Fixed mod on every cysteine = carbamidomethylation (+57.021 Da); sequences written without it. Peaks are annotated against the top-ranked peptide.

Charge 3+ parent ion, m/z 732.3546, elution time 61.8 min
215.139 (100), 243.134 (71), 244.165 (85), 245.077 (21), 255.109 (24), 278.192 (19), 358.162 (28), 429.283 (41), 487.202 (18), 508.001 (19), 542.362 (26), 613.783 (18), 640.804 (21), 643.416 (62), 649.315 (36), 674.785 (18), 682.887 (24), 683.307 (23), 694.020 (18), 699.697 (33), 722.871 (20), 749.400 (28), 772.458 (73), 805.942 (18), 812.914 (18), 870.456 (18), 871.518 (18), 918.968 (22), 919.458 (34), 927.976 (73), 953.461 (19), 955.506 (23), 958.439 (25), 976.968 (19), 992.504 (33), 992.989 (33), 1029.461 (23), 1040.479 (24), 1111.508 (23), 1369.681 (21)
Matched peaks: 244.17 [y2]; 429.28 [y4]; 542.36 [y5]; 643.42 [y6]; 772.46 [y7]; 871.52 [y8]; 919.46 [y16^2+]; 976.97 [y17^2+]; 243.13 [b2]; 358.16 [b3]; 487.20 [b4]; 958.44 [b8]; 1029.46 [b9]; 1369.68 [y13-H3PO4]; 749.40 [y14-H3PO4^2+]; 805.94 [y15-H3PO4^2+]; 870.46 [y16-H3PO4^2+]; 927.98 [y17-H3PO4^2+]; 992.50 [y18-H3PO4^2+]; 613.78 [b11-H3PO4^2+]; 215.14 [a2]; 699.70 [parent-H3PO4^3+]; 245.08 [internal ED]
Possible identities: {"LEDELKDDAQS(ph)VETLGKPK": "confident"}
Modifications: phosphorylation on S11
Precursor error: +0.6 ppm
Intensity explained: 70%
Bonds covered: 11 of 18
Measured neutral mass: 2194.042 Da
Residues whose order the peaks leave open: L1-E2, L5-D8, Q10-S11, G16-K17, P18-K19

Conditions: Species sampled: Homo sapiens. SDS/TCEP lysis, SP3 digestion with Lys-C/trypsin, TiO2 then Fe-NTA phosphopeptide enrichment, high-pH C18 fractionation into 12 concatenated fractions; SILAC (light/medium/heavy) analysed on Q Exactive HF-X. Conditions of this sample: strain: Jurkat (CD22BBz CAR clone) co-incubated with NALM6; material: cells; time: 15 min co-incubation; extract: phosphopeptides (TiO2 and Fe-NTA enrichment); fraction: high pH fraction 5. Proteins were digested with trypsin. Measured on Q Exactive HF-X (HCD).